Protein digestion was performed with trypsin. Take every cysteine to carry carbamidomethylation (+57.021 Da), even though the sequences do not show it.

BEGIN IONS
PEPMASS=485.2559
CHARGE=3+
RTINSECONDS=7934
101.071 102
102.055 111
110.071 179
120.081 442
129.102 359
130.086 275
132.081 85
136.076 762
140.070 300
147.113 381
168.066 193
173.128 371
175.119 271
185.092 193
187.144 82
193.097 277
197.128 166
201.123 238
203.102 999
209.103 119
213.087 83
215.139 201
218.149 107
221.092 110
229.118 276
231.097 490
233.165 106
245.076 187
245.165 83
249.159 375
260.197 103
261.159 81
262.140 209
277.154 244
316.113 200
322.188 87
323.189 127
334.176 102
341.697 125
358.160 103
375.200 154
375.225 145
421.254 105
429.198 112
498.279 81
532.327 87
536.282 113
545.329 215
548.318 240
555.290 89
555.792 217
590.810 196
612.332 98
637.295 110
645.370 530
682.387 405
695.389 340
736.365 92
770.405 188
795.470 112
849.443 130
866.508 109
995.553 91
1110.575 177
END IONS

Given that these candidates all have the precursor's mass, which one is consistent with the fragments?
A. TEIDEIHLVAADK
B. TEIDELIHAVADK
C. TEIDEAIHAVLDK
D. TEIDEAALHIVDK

Candidate C.

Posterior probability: 0.99
Marked peaks: 147.113 -> y(1), 262.140 -> y(2), 375.225 -> y(3), 545.329 -> y(5), 682.387 -> y(6), 341.697 -> y(6)^2, 795.470 -> y(7), 866.508 -> y(8), 995.553 -> y(9), 498.279 -> y(9)^2, 1110.575 -> y(10), 555.792 -> y(10)^2, 612.332 -> y(11)^2, 231.097 -> b(2), 129.102 -> y(1)-H2O, 130.086 -> y(1)-NH3, 213.087 -> b(2)-H2O, 203.102 -> a(2), 316.113 -> internal DEA, 322.188 -> internal AIH, 358.160 -> internal EID, 421.254 -> internal IHAV, 429.198 -> internal IDEA, 102.055 -> imm E, 110.071 -> imm H